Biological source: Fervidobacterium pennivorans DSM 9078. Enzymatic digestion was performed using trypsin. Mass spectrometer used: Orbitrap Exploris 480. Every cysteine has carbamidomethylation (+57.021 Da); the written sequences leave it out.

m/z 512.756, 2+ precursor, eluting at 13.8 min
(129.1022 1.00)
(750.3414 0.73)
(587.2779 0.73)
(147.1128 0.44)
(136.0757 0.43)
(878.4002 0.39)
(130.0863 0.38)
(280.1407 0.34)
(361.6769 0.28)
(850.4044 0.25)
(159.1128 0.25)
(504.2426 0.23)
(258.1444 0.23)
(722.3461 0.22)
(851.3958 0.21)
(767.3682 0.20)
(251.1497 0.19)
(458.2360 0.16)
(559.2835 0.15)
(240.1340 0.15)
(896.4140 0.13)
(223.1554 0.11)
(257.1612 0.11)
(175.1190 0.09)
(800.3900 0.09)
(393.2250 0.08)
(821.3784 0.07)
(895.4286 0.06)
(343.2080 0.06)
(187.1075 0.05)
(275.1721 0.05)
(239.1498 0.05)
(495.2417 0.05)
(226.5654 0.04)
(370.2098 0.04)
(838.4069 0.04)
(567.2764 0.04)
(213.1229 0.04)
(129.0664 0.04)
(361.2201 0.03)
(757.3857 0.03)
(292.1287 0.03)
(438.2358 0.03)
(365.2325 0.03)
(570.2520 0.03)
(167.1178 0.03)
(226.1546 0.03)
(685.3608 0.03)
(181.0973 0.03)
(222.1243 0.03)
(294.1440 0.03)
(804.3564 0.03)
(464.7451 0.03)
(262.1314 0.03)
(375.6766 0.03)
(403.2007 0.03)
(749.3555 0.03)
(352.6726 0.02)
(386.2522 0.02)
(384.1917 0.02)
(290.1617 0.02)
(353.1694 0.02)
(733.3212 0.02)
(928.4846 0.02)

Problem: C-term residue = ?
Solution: K, lysine.

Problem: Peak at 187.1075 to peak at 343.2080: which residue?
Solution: Subtraction gives 156.1005, which matches the residue mass of arginine (R) (156.1011).

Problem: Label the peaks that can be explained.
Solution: y1 (147.1128), y2 (275.1721), y3 (438.2358), y4 (567.2764), y6 (838.4069), b2 (187.1075), b3 (343.2080), b4 (458.2360), b5 (587.2779), b5^2 (294.1440), b6 (750.3414), b6^2 (375.6766), b7 (878.4002), y1-18 (129.1022), y1-17 (130.0863), y2-18 (257.1612), y2-17 (258.1444), y6-17 (821.3784), b5-17 (570.2520), b6-17 (733.3212), a2 (159.1128), a5 (559.2835), a6 (722.3461), a7 (850.4044), p-17^2 (504.2426), internal YQ (292.1287), imm(Y) (136.0757)

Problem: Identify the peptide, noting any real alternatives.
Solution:
#1 SVRDEYQK [very high]

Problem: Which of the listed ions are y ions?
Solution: y1, y2, y3, y4 and y6.

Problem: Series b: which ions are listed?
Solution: b2, b3, b4, b5, b6 and b7.

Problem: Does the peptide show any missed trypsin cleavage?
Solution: The sequence shows 1: after R3.